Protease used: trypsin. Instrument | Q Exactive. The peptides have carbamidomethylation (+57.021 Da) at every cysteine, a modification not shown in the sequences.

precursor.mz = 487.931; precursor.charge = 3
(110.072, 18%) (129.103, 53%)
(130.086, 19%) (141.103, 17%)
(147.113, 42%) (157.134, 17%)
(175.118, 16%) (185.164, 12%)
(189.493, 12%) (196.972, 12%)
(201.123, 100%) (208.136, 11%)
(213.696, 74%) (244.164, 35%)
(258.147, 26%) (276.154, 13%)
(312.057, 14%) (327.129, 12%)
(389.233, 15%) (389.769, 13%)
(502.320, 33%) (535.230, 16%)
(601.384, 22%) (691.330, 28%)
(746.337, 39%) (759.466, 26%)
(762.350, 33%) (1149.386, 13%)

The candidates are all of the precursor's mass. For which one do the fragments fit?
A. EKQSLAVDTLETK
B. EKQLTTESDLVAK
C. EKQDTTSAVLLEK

C, peptide EKQDTTSAVLLEK. Matches (b and y ions) = 2 for A, 2 for B and 7 for C.

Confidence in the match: secure
Peak assignments: 129.103 y1-H2O+ | 130.086 y1-NH3+ | 147.113 y1+ | 258.147 b2+ | 276.154 y2+ | 389.233 y3+ | 502.320 y4+ | 601.384 y5+ | 759.466 y7+